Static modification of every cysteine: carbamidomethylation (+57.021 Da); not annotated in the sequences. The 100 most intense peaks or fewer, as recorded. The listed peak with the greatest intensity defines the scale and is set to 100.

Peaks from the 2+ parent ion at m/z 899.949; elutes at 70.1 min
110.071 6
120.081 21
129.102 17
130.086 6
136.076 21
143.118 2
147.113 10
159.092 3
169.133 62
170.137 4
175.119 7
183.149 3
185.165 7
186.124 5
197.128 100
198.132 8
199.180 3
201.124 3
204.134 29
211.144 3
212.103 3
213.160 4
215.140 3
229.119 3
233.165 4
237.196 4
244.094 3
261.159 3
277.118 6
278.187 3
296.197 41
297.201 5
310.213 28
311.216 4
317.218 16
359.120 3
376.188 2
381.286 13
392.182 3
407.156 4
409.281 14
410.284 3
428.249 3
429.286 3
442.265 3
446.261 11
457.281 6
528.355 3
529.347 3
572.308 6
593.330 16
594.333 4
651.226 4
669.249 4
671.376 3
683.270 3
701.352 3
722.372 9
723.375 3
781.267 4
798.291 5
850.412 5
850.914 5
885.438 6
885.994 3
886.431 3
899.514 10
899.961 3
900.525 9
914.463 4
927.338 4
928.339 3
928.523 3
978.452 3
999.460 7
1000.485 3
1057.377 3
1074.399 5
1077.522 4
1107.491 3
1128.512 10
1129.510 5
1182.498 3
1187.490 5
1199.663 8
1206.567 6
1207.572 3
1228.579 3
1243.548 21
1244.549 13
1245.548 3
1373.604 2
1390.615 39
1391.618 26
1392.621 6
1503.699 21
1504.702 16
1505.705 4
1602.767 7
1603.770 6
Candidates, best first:
#1 VPVIFDENYEFEIGK: almost certain
Molecular formula: C85H123N17O26 | Theoretical neutral mass: 1797.8825 Da | Explained intensity: 82% | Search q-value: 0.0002
Fragment annotation:
- y1, 147.113
- y2, 204.134
- y3, 317.218
- y4, 446.261
- y5, 593.330
- y6, 722.372
- y7, 885.438
- y9, 1128.512
- y10, 1243.548
- y11, 1390.615
- y12, 1503.699
- y13, 1602.767
- y14++, 850.412
- b2, 197.128
- b3, 296.197
- b4, 409.281
- b6, 671.376
- b8, 914.463
- b9, 1077.522
- b10, 1206.567
- y1-H2O, 129.102
- y1-NH3, 130.086
- y2-H2O, 186.124
- y4-H2O, 428.249
- b3-H2O, 278.187
- a2, 169.133
- a4, 381.286
- VI-CO internal, 185.165
- VI internal, 213.160
- IF-CO internal, 233.165
- EN internal, 244.094
- IF internal, 261.159
- EF internal, 277.118
- PVI internal, 310.213
- DEN internal, 359.120
- IFD internal, 376.188
- ENY internal, 407.156
- PVIF internal, 457.281
- PVIFD internal, 572.308
- PVIFDE internal, 701.352
- imm. F, 120.081
- imm. Y, 136.076
- a2 isotope, 170.137
- b2 isotope, 198.132
- b3 isotope, 297.201
- PVI internal isotope, 311.216
- b4 isotope, 410.284
- y5 isotope, 594.333
- y6 isotope, 723.375
- y14++ isotope, 850.914
- y9 isotope, 1129.510
- b10 isotope, 1207.572
- y10 isotope, 1244.549
- y10 2nd isotope, 1245.548
- y11 isotope, 1391.618
- y11 2nd isotope, 1392.621
- y12 isotope, 1504.702
- y12 2nd isotope, 1505.705
- y13 isotope, 1603.770

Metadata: Digestion enzyme: trypsin. Fragment spectra were generated by HCD and measured on Orbitrap Exploris 480.